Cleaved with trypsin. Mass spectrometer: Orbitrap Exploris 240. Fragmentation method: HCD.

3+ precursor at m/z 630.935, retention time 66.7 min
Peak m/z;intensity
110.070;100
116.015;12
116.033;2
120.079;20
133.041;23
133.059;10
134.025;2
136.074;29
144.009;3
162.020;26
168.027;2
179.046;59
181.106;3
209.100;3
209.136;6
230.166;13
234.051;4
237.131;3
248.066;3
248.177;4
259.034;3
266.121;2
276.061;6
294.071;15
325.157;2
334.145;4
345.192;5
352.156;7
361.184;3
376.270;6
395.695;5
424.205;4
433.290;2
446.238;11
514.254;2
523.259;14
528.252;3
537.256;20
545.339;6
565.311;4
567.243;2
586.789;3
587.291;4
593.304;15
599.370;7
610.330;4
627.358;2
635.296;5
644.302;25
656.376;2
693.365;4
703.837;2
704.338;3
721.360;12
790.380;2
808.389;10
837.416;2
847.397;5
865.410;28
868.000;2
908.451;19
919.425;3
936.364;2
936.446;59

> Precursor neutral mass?
1889.783 Da, found by subtracting 1.00728 from the m/z and multiplying the difference by 3.

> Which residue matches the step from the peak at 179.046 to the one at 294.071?
A residue mass of 115.027, that of aspartate (D), matches the observed gap of 115.025.

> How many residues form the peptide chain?
14 residues.

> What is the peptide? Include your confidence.
* (tmt)-DTFQSGAHVDFYDC(cam) (confidence 99%)

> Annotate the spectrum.
179.046 [y1], 294.071 [y2], 345.192 [b1], 446.238 [b2], 593.304 [b3], 721.360 [b4], 808.389 [b5], 865.410 [b6], 936.446 [b7], 537.256 [b8++], 586.789 [b9++], 644.302 [b10++], 276.061 [y2-H2O], 704.338 [b4-NH3], 790.380 [b5-H2O], 847.397 [b6-H2O], 919.425 [b7-NH3], 528.252 [b8-H2O++], 635.296 [b10-H2O++], 565.311 [a3], 693.365 [a4], 837.416 [a6], 908.451 [a7], 181.106 [AH-CO internal], 209.100 [AH internal], 209.136 [HV-CO internal], 237.131 [HV internal], 266.121 [GAH internal], 352.156 [HVD internal], 110.070 [imm. H], 120.079 [imm. F], 133.041 [imm. C(cam)], 136.074 [imm. Y], 230.166 [whole tag], 587.291 [b9++ iso1]

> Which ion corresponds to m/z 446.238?
For m/z 446.238, the assignment is b2: the first 2 residues (DT), charge 1+.